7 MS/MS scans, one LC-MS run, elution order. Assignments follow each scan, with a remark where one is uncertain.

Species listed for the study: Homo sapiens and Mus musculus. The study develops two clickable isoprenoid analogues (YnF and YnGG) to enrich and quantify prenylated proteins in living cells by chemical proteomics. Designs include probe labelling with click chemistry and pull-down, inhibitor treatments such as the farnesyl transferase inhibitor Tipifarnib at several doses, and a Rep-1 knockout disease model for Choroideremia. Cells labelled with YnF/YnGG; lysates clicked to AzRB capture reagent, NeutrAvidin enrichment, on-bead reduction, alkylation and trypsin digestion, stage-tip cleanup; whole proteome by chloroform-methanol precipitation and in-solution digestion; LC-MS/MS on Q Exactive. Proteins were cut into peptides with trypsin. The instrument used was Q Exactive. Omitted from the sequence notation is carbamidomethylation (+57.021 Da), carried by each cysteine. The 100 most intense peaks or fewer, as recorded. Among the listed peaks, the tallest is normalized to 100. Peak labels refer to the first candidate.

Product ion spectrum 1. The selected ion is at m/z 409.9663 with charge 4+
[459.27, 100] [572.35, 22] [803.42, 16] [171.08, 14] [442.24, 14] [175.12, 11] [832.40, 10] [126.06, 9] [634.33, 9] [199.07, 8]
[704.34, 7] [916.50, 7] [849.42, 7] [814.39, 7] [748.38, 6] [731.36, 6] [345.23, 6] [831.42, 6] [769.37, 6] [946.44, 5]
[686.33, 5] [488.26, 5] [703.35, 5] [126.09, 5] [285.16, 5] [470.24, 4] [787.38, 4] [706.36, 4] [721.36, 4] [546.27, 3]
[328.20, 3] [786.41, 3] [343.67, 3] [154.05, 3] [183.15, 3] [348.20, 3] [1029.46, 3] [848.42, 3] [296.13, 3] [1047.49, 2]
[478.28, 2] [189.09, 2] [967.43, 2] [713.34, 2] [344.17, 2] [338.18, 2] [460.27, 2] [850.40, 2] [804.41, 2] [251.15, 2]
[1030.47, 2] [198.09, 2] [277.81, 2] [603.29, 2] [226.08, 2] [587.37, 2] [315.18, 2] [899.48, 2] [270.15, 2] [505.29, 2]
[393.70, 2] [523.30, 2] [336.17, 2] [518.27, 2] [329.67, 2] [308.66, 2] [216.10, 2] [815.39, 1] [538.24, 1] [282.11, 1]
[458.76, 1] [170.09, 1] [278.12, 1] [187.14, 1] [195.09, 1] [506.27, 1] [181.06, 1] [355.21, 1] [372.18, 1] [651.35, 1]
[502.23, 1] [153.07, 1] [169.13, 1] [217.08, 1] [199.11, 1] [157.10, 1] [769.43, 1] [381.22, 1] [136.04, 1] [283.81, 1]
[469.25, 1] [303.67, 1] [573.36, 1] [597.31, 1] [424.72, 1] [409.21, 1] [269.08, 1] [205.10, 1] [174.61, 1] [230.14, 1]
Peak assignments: 175.12 y1 +R; 345.23 y2 +K[Acetyl]; 459.27 y3 +N; 230.14 y3 2+; 572.35 y4 +I; 217.08 b2 +ES; 850.40 b8; 328.20 y2-NH3; 442.24 y3-NH3; 769.43 y6-H2O; 597.31 y10-NH3 2+; 199.07 b2-H2O; 296.13 b3-H2O; 546.27 b5-H2O; 603.29 b6-H2O; 704.34 b7-H2O; 832.40 b8-H2O; 946.44 b9-H2O; 1047.49 b10-H2O; 189.09 a2; 195.09 int HG; 198.09 int NT-H2O; 216.10 int NT; 251.15 int LH; 285.16 int NK[Acetyl]; 348.20 int PLH; 506.27 int PLHGT; 634.33 int PLHGTQ; 126.09 immonium K(ac)-NH3; 460.27 y3 iso1; 573.36 y4 iso1
What it could be:
1. ESPLHGTQNTINK[Acetyl]R, 40%
Observed mass: 1635.836 Da

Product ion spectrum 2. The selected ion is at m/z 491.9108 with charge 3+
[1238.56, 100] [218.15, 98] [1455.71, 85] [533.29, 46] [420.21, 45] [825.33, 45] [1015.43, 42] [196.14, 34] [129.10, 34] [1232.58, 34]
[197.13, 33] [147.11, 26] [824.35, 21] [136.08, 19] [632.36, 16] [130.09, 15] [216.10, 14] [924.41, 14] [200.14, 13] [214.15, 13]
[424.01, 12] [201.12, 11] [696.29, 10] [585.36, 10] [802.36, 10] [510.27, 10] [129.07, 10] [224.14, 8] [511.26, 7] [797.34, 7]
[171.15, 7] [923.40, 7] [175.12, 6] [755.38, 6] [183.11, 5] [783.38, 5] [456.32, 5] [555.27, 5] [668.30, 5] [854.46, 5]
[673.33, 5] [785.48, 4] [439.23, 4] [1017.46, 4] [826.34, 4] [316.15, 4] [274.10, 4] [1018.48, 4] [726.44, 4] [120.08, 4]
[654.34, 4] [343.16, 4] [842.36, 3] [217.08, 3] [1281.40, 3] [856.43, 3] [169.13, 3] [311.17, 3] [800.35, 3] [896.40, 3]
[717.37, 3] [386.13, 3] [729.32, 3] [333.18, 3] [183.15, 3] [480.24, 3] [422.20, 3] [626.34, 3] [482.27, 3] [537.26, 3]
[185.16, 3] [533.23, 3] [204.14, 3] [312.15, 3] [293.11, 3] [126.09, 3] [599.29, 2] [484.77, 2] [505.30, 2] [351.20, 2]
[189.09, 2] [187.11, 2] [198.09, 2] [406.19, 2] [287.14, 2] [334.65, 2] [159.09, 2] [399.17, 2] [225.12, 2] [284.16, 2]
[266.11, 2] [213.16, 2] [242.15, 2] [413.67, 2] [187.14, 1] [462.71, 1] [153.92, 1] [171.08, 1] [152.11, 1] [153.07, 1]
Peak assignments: 147.11 y1 +K; 218.15 y2 +A; 333.18 y3 +D; 420.21 y4 +S; 533.29 y5 +L; 632.36 y6 +V; 783.38 y7 +E[Cation:Na]; 1232.58 y11; 673.33 y12 2+ +I; 242.15 b2 +QI; 842.36 b7; 129.10 y1-H2O; 130.09 y1-NH3; 200.14 y2-H2O; 201.12 y2-NH3; 316.15 y3-NH3; 224.14 b2-H2O; 225.12 b2-NH3; 311.17 b3-H2O; 312.15 b3-NH3; 439.23 b4-H2O; 510.27 b5-H2O; 511.26 b5-NH3; 824.35 b7-H2O; 825.33 b7-NH3; 924.41 b8-NH3; 1238.56 b11-H2O; 214.15 a2; 185.16 int VL-CO; 198.09 int SQ-H2O; 213.16 int VL; 216.10 int SQ; 274.10 int SDA; 287.14 int SQA; 386.13 int AYE[Cation:Na]; 136.08 immonium Y; 826.34 b7-NH3 iso1
What it could be:
1. QISQAYEVLSDAK with a sodium ion in place of a proton (+21.982 Da); the site is not settled, 90%
Observed mass: 1472.711 Da

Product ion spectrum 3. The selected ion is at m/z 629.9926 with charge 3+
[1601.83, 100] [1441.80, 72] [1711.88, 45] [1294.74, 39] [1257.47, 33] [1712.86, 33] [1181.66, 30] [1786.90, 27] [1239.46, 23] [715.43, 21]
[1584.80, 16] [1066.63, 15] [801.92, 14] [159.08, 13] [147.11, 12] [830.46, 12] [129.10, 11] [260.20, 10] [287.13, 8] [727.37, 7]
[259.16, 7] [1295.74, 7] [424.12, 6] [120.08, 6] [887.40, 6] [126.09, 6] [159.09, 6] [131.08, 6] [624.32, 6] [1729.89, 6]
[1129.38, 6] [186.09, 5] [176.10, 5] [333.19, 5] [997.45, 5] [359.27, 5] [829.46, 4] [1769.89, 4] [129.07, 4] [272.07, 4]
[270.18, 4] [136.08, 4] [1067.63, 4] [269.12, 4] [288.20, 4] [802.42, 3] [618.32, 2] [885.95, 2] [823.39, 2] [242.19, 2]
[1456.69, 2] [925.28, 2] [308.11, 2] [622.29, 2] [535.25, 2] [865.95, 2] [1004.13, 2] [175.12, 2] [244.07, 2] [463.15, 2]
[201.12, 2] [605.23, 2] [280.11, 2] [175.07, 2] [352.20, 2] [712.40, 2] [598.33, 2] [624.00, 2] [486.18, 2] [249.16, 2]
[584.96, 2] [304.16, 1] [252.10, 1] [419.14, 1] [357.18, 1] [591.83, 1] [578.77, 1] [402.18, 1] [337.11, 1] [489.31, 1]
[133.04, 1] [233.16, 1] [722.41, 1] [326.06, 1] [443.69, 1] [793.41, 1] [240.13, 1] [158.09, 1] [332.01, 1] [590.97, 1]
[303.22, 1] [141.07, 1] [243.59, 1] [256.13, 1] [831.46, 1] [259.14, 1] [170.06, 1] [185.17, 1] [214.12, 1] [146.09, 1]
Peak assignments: 147.11 y1 +K; 260.20 y2 +L; 1601.83 y13; 1729.89 y14 +Q; 1786.90 y15 +G; 159.08 b2 +TG; 287.13 b3 +Q; 129.10 y1-H2O; 242.19 y2-H2O; 1584.80 y13-NH3; 1711.88 y14-H2O; 1769.89 y15-NH3; 141.07 b2-H2O; 269.12 b3-H2O; 131.08 a2; 259.14 a3; 624.32 parent-NH3 3+; 158.09 int GQ-CO; 186.09 int GQ; 133.04 immonium C(cam); 136.08 immonium Y
What it could be:
1. TGQYSGIYDCAK[Carbamyl]KILK, 15%
2. TGQYSGIYDCAKK[Carbamyl]ILK, 10%
Observed mass: 1886.956 Da

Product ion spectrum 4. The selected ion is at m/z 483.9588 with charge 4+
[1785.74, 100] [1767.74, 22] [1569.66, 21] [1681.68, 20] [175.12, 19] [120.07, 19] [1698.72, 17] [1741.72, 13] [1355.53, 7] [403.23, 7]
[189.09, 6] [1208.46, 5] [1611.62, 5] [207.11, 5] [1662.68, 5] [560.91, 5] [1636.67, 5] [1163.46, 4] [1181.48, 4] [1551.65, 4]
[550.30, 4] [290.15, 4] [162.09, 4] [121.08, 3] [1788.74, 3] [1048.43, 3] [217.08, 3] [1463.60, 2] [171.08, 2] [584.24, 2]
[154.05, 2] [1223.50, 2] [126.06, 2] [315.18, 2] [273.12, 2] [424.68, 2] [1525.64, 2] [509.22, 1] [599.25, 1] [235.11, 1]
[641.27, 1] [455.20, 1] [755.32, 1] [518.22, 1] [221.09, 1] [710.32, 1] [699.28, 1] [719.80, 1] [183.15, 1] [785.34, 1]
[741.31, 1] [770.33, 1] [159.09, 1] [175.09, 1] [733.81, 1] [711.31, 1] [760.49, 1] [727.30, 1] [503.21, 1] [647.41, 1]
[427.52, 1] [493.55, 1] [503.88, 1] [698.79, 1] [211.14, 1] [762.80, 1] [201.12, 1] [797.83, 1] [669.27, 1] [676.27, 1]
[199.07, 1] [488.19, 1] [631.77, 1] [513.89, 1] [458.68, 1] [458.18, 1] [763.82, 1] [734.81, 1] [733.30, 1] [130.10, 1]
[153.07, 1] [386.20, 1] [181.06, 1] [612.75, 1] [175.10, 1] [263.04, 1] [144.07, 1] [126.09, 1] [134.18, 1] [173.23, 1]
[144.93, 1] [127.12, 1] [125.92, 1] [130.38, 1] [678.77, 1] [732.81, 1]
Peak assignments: no assignments
What it could be: not identified
Observed mass: 1931.806 Da

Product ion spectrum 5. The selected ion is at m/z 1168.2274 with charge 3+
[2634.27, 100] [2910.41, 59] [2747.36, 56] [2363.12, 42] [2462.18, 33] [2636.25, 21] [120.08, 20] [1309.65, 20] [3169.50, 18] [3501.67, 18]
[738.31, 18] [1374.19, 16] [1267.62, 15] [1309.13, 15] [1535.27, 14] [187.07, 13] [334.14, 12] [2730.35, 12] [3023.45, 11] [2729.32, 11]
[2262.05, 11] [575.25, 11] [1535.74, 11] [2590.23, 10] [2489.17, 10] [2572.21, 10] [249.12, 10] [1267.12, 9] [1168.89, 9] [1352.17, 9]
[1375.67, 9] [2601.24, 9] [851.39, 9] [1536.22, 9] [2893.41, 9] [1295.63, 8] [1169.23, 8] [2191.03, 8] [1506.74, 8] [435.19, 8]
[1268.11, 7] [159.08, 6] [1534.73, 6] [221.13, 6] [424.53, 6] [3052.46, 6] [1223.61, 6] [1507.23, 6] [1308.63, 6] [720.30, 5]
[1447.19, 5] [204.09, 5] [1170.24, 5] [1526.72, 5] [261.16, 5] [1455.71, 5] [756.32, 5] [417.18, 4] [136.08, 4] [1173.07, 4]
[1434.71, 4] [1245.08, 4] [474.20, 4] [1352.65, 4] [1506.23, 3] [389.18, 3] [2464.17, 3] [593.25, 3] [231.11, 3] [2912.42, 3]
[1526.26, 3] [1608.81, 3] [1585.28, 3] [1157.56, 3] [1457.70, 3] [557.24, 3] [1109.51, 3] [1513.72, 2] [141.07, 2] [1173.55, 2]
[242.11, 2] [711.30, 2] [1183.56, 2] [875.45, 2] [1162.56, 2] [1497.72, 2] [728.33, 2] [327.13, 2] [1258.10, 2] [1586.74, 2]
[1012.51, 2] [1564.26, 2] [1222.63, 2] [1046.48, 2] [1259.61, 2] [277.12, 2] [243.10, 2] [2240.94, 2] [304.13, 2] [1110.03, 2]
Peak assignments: 261.16 y2 +NK; 875.45 y8; 1012.51 y9 +H; 2191.03 y19; 2262.05 y20 +A; 2363.12 y21 +T; 2462.18 y22 +V; 1267.12 y23 2+ +A; 2634.27 y24 +T; 2747.36 y25 +I; 1374.19 y25 2+; 2910.41 y26 +Y; 1455.71 y26 2+; 1506.23 y27 2+ +T; 1534.73 y28 2+ +G; 3169.50 y29 +T; 1585.28 y29 2+; 187.07 b2 +GE; 334.14 b3 +F; 435.19 b4 +T; 593.25 b6 +GT; 756.32 b7 +Y; 1457.70 b27 2+; 1173.07 y21-H2O 2+; 1173.55 y21-NH3 2+; 1258.10 y23-H2O 2+; 1308.63 y24-H2O 2+; 1309.13 y24-NH3 2+; 2729.32 y25-H2O; 2893.41 y26-NH3; 1447.19 y26-NH3 2+; 1497.72 y27-NH3 2+; 1526.26 y28-NH3 2+; 417.18 b4-H2O; 474.20 b5-H2O; 575.25 b6-H2O; 738.31 b7-H2O; 851.39 b8-H2O; 1223.61 b12-H2O; 159.08 a2; 728.33 a7; 1162.56 parent-NH3 3+; 221.13 int FT-CO; 231.11 int FT-H2O; 249.12 int FT; 277.12 int EF; 136.08 immonium Y; 1267.62 y23 2+ iso1; 1506.74 y27 2+ iso1; 1507.23 y27 2+ iso2
What it could be:
1. GEFTGTYITAVTATSNEIKES[Phospho]PLHGTQNTINK, 80%
Observed mass: 3501.660 Da

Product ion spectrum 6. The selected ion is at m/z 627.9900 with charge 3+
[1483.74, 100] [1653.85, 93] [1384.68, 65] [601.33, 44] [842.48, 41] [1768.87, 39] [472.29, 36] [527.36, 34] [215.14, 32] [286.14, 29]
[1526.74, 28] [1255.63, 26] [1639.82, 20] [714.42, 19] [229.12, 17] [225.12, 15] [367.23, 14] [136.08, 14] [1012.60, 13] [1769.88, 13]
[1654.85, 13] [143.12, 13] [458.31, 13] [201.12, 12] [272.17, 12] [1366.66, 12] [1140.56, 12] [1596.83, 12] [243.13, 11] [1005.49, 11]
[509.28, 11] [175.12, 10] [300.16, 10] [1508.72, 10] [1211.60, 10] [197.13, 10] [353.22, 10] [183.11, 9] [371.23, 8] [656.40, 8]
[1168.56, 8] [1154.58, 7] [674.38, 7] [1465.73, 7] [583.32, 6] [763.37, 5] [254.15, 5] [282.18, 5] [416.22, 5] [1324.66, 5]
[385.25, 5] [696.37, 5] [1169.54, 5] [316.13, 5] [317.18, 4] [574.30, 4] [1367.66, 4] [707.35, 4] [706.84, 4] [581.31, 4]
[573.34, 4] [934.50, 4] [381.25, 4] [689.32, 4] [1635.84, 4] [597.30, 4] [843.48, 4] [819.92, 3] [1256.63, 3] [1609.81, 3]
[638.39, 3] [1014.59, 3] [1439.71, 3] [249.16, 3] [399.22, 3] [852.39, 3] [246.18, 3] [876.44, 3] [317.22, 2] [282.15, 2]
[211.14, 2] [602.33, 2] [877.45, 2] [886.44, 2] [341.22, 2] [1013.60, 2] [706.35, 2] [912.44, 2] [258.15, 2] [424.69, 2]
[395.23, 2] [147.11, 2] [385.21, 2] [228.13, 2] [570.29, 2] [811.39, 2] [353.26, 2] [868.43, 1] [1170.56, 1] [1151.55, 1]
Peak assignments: no assignments
What it could be: not identified
Observed mass: 1880.948 Da

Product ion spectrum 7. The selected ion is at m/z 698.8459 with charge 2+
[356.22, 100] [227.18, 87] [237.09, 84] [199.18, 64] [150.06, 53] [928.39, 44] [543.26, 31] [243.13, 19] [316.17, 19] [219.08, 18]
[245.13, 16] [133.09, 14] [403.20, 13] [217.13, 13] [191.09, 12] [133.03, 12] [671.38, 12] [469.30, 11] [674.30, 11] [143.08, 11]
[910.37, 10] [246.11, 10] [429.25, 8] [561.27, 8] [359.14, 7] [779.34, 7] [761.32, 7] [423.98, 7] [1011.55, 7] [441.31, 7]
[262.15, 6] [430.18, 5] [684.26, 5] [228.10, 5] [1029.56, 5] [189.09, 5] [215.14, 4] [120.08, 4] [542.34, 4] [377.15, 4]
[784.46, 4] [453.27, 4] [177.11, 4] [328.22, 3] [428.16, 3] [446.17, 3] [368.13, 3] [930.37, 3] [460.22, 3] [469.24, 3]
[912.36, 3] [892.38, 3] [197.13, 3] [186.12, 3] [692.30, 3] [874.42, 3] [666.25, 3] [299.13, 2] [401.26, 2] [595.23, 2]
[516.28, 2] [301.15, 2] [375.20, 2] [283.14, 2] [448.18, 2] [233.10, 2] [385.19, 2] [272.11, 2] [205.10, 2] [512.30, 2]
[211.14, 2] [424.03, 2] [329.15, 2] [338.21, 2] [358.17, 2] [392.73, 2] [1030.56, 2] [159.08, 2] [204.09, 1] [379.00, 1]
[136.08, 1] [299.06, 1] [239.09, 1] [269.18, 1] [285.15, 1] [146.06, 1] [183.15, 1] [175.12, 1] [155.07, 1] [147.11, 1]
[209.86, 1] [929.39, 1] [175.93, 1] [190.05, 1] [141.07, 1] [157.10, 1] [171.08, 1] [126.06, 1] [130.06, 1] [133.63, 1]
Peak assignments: 150.06 y1 +M; 237.09 y2 +S; 368.13 y3 +M; 684.26 y7; 928.39 y9 +PF; 227.18 b2 +IL; 356.22 b3 +E; 469.30 b4 +L; 784.46 b7 +PFA; 1029.56 b10 +SGT; 219.08 y2-H2O; 666.25 y7-H2O; 910.37 y9-H2O; 338.21 b3-H2O; 1011.55 b10-H2O; 199.18 a2; 328.22 a3; 441.31 a4; 141.07 int AS-H2O; 159.08 int AS; 183.15 int LP-CO; 205.10 int TM-CO; 211.14 int LP; 215.14 int LE-CO; 217.13 int PF-CO; 228.10 int SGT-H2O; 233.10 int TM; 243.13 int LE; 245.13 int PF; 246.11 int SGT; 316.17 int PFA; 377.15 int SGTM; 429.25 int LPFA; 453.27 int LELP; 460.22 int PFASG; 561.27 int PFASGT; 120.08 immonium F; 929.39 y9 iso1; 1030.56 b10 iso1
What it could be:
1. ILELPFASGTMSM, 99%
Mods: none; Chemical formula: C62H101N13O19S2; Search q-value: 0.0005; Observed mass: 1395.677 Da; Order taken from the database: P5-F6, S8-T10